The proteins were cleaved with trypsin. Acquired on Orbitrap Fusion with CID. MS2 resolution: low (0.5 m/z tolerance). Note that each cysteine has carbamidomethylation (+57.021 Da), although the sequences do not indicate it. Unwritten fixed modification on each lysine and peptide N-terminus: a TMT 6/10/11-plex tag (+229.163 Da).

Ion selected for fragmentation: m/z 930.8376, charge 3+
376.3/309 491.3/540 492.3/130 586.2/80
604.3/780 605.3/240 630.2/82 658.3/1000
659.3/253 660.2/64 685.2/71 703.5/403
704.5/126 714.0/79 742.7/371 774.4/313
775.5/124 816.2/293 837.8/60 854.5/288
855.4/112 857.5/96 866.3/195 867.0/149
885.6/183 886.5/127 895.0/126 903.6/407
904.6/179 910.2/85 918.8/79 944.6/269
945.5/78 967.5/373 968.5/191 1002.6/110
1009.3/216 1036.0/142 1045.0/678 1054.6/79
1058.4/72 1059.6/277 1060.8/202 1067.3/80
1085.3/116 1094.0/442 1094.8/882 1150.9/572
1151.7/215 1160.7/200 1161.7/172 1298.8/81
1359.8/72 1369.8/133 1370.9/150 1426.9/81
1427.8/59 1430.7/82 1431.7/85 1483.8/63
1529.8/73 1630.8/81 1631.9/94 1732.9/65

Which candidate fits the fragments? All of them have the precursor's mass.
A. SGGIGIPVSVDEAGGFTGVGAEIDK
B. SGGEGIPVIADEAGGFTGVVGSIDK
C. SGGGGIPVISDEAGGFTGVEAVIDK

Selected: C, SGGGGIPVISDEAGGFTGVEAVIDK. The counts of b and y ions that match are 5 for A, 3 for B and 20 for C.

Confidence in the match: almost certain, 99%
Annotated peaks:
* 376.3 = y1
* 491.3 = y2
* 492.3 = y2 iso1
* 586.2 = y3-H2O
* 604.3 = y3
* 605.3 = y3 iso1
* 658.3 = b6
* 659.3 = b6 iso1
* 685.2 = b13²⁺
* 703.5 = y4
* 704.5 = y4 iso1
* 714.0 = b14²⁺
* 742.7 = b15²⁺
* 774.4 = y5
* 775.5 = y5 iso1
* 816.2 = b16²⁺
* 854.5 = b8
* 855.4 = b8 iso1
* 857.5 = b17-H2O²⁺
* 866.3 = b17²⁺
* 895.0 = b18²⁺
* 903.6 = y6
* 904.6 = y6 iso1
* 944.6 = b19²⁺
* 967.5 = b9
* 968.5 = b9 iso1
* 1002.6 = y7
* 1045.0 = b21²⁺
* 1054.6 = b10
* 1059.6 = y8
* 1060.8 = y8 iso1
* 1067.3 = y19²⁺
* 1085.3 = b22-H2O²⁺
* 1094.0 = b22²⁺
* 1150.9 = b23²⁺
* 1151.7 = b11-H2O
* 1160.7 = y9
* 1161.7 = y9 iso1
* 1298.8 = b12
* 1369.8 = b13
* 1426.9 = b14
* 1427.8 = b14 iso1
* 1483.8 = b15
* 1630.8 = b16
* 1631.9 = b16 iso1